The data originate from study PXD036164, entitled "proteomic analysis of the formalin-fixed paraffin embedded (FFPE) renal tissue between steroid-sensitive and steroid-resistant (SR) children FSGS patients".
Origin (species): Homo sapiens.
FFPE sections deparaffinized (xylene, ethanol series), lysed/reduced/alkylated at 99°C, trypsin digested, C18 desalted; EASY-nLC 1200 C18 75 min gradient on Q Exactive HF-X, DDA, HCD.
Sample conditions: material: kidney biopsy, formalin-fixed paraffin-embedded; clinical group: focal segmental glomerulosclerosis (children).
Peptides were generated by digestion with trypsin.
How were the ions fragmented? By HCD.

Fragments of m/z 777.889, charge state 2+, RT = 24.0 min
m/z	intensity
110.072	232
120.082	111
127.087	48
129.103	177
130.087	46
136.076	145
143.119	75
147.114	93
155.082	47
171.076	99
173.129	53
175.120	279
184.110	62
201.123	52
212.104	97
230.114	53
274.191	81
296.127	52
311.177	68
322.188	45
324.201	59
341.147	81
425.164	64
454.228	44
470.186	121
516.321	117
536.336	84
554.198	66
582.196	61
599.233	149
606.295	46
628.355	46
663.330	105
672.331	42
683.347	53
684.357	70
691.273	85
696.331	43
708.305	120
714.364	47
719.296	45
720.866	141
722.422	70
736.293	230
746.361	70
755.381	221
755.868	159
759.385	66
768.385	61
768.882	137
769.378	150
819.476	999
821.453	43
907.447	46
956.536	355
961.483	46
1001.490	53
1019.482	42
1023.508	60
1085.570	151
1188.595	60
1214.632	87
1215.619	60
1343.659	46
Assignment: [Carbamidomethyl]-GPEEEHPSVTLFR (85%)
Modifications: carbamidomethylation on the N-terminus; Elemental formula: C68H103N19O23; Matched intensity: 56%; Cleavages seen: 9 of 12; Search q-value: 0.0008; Species: Homo sapiens; Measured neutral mass: 1553.763 Da; Order not fixed by the main ion series: S8-L11
What each peak is: 110.072: H immonium, 120.082: F immonium, 173.129: VT-CO internal, 175.120: y1+, 184.110: a2+, 201.123: VT internal, 212.104: b2+, 322.188: y2+, 341.147: b3+, 470.186: b4+, 599.233: b5+, 663.330: y11-H2O++, 672.331: y11++, 720.866: y12++, 722.422: y6+, 736.293: b6+, 768.882: prec-H2O++, 769.378: prec-NH3++, 819.476: y7+, 956.536: y8+, 1085.570: y9+, 1214.632: y10+, 1343.659: y11+